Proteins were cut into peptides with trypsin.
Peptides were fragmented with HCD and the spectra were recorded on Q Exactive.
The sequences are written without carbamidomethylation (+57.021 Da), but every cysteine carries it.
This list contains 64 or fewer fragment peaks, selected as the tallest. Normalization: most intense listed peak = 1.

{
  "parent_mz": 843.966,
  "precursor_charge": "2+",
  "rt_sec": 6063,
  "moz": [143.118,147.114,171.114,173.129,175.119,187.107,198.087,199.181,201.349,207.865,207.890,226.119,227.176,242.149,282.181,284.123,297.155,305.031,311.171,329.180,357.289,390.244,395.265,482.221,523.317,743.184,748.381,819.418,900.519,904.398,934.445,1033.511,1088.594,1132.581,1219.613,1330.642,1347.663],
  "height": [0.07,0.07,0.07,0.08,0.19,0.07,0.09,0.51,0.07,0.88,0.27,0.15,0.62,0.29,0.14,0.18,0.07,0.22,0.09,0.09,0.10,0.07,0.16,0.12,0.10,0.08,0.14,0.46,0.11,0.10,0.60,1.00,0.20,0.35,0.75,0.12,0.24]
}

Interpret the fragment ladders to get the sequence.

The precursor at m/z 843.966, charge 2+, has a neutral mass of 1685.917 Da.

y series, read from the C-terminus, beginning at water plus a proton (19.018):
y1 175.119: +156.101 = R
y? 748.381: +573.262 = an unread stretch
y? 819.418: +71.037 = A
y? 934.445: +115.027 = D
y? 1033.511: +99.066 = V
y? 1132.581: +99.070 = V
y? 1219.613: +87.032 = S
y? 1347.663: +128.050 = Q
MH+ minus the last y ion: 339.26 = an unread stretch

The steps fix {339.26}QSVVDA{573.262}R, where a mass stands for residues that they leave open.

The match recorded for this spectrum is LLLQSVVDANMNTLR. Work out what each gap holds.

339.26: LLL, 339.252 by calculation
573.262: NMNTL, 573.258 by calculation
The whole peptide comes to 1685.913 Da, against 1685.917 measured.

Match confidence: secure
Ions assigned:
mz,ion
175.119,y1
187.107,int SV
199.181,a2
227.176,b2
242.149,int LQ
311.171,int LQS-H2O
329.180,int LQS
748.381,y6
819.418,y7
934.445,y8
1033.511,y9
1132.581,y10
1219.613,y11
1330.642,y12-NH3
1347.663,y12